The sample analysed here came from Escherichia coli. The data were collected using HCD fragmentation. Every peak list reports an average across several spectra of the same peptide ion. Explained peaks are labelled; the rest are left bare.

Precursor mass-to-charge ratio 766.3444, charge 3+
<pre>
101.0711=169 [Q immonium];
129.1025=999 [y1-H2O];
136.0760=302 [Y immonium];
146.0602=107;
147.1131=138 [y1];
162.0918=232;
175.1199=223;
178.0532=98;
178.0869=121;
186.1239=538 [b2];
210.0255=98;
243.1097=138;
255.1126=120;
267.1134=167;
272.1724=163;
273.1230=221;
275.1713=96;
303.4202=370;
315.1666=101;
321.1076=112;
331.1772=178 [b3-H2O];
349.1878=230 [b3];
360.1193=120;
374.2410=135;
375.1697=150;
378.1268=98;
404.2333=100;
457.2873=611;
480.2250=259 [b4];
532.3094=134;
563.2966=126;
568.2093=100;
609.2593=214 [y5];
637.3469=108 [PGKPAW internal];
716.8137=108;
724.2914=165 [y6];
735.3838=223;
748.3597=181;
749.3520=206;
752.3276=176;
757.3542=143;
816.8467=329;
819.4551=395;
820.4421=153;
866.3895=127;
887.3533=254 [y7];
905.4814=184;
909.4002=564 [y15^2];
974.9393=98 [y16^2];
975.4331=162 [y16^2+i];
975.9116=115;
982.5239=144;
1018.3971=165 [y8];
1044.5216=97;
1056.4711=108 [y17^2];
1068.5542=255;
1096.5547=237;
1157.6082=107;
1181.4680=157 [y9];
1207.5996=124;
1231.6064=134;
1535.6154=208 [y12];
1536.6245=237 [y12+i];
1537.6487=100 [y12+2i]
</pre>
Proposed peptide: GKYMPGKPAWYMYDSC[Carbamidomethyl]QSK [high, 99%]
PTMs: carbamidomethylation on C16
Elemental formula: C103H149N25O29S3
Monoisotopic mass: 2296.0115 Da
Backbone bonds with an ion: 10 of 18
Protein: Putative acyl-CoA thioester hydrolase YbhC (ybhC, P46130)
Residues: 170-188